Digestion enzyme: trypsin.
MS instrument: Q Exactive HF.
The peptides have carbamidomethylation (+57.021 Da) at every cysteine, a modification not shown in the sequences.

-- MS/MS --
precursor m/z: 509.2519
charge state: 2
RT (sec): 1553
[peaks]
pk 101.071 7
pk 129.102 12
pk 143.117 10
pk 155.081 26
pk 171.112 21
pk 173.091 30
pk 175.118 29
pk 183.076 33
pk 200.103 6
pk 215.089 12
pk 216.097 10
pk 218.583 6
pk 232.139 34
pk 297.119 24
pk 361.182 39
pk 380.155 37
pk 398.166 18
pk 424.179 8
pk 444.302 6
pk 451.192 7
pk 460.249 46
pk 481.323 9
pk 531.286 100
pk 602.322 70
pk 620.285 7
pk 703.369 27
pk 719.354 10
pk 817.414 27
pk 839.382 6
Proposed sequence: EANTAAVEGR (prob. 99%)
Error: +0.6 ppm
Intensity explained: 76%
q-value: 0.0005
Measured neutral mass: 1016.489 Da
Order not shown by the fragments: E1-A2
Annotated peaks: int. AV-28 at 143.117, int. AV at 171.112, a2 at 173.091, y1 at 175.118, b2-18 at 183.076, int. NT at 216.097, y2 at 232.139, b3-18 at 297.119, y3 at 361.182, b4-18 at 398.166, y4 at 460.249, y5 at 531.286, y6 at 602.322, y7 at 703.369, y8 at 817.414